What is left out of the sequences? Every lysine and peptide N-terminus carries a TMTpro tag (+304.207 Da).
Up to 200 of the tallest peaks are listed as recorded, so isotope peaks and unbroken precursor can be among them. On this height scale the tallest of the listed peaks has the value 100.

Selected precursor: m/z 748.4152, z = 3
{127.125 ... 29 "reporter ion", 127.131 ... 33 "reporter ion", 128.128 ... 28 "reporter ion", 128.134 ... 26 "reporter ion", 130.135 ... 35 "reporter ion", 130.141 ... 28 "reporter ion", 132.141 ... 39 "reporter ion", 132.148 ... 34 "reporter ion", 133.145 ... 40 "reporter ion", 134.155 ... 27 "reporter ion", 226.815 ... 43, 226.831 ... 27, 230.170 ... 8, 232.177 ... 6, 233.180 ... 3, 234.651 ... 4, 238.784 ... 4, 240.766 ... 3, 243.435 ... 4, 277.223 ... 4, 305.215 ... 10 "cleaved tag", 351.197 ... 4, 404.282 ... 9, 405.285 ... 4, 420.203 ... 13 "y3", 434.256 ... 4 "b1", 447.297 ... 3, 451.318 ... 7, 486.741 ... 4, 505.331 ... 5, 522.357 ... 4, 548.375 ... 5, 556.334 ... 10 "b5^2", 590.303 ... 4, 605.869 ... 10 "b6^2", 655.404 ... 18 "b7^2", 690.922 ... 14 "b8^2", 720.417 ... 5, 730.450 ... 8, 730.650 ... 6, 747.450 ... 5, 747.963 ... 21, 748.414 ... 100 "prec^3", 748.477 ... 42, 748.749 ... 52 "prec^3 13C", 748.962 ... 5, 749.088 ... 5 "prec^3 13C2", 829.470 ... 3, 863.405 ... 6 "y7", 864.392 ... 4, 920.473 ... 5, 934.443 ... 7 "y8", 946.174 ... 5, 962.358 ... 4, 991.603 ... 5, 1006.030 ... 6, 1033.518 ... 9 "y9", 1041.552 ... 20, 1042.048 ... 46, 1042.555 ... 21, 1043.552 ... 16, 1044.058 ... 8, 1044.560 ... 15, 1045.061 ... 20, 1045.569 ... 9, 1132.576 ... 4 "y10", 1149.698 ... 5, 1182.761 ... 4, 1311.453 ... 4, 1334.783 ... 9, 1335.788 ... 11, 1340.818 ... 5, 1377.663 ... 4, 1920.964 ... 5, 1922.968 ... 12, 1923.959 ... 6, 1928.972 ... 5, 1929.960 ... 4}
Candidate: EKGSTVVAITNDMNR
Chance of being right: 99%
PTMs: only the fixed ones
Formula: C82[13C]14H165N23[15N]4O31S
Error: +0.0 ppm
Matched intensity: 53%
Bond coverage: 6 of 14
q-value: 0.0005
Precursor neutral mass: 2242.224 Da

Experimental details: Organism: Bdellovibrio bacteriovorus HD100. Experimental condition: strain: HD100 and K-12 MG1655; material: cell pellet; genotype: wild type; medium: Ca/HEPES buffer. Digestion enzyme: trypsin. Acquired on Orbitrap Fusion Lumos.